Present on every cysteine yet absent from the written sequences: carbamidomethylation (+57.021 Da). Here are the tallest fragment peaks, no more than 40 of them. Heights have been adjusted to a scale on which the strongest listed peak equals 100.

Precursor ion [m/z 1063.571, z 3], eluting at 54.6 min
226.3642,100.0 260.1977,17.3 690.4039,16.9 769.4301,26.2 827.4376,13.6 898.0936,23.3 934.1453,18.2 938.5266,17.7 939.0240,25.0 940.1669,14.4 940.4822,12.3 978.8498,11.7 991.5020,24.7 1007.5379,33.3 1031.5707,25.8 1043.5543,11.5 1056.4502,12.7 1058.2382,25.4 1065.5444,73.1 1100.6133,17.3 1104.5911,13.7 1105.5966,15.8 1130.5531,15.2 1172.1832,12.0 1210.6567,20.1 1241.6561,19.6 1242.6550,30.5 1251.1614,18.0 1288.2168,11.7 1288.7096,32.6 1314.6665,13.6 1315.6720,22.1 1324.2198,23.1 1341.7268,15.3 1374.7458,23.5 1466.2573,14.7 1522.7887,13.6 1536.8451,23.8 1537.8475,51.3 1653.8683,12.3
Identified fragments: 260.1977 [y2]; 690.4039 [y6]; 991.5020 [y8]; 1104.5911 [y9]; 1105.5966 [y9+i]; 1241.6561 [y10]; 1314.6665 [b14]; 1536.8451 [y13]
ID: VASGQTAGVDKDGKPLQPVVHIWDSETLLK (90%)
Calculated monoisotopic mass: 3187.6877 Da | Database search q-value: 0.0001 | Protein: Echinoderm microtubule-associated protein-like 3 (EML3, Q32P44) | Precursor neutral mass: 3187.691 Da | Stretches of unproven order: V1-K14, P15-Q17, P18-V20, W23-D24, S25-L28, L29-K30

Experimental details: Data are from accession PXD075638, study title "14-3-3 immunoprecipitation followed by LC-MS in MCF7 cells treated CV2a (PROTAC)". The origin of the sample is Homo sapiens. Sample conditions: strain: MCF7; material: cells; extract: pan-14-3-3 immunoprecipitation. The protease used was trypsin. Instrument = Orbitrap Exploris 480; fragmentation = HCD.